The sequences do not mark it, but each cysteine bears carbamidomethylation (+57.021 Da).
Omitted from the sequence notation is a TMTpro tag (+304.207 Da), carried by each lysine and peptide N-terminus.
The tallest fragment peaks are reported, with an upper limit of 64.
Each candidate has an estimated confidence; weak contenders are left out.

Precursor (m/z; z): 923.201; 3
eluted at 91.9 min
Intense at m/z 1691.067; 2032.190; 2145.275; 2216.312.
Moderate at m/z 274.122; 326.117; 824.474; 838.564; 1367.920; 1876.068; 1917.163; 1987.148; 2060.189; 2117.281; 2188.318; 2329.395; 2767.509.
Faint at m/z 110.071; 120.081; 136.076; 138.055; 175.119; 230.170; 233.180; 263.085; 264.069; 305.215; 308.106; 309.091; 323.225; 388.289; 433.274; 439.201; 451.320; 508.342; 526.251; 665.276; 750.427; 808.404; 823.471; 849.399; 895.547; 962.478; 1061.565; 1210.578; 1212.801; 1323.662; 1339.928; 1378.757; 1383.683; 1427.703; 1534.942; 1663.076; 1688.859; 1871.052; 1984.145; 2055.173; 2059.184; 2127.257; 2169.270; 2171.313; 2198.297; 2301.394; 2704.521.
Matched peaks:
326.117,y2+ +CF
439.201,y3+ +I
838.564,b2+ +TK
1367.920,b4+ +PK
1691.067,b7+ +PPE
1917.163,b9+ +PE
2032.190,b10+ +D
2145.275,b11+ +L
2216.312,b12+ +A
2329.395,b13+ +I
308.106,y2-H2O+
2127.257,b11-H2O+
2198.297,b12-H2O+
1339.928,a4+
1663.076,a7+
2117.281,a11+
2188.318,a12+
2301.394,a13+
274.122,internal IC
526.251,internal PEDLA
665.276,internal PPEPED
120.081,immonium F
305.215,tag ion
Sequence: TKPKPPEPEDLAIICF - confident
Theoretical neutral mass: 2766.5812 Da | Explained intensity: 73% | Bond coverage: 9 of 15 | Source protein: Long-chain-fatty-acid--CoA ligase 1 (Acsl1, P18163) | Location: 261-276 | Stretches of unproven order: T1-K2, P3-K4, P5-E7, P8-E9, C15-F16

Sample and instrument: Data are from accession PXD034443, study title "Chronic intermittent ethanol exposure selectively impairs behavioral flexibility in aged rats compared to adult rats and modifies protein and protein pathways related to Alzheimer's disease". In terms of species, the sample is from Rattus norvegicus. Sample conditions: material: hippocampus; time: young adult (8 weeks old at start); tmt mix: ethanol gavage and water gavage rats; fraction: 9. Proteolysis: trypsin. What were the spectra measured on? Q Exactive HF.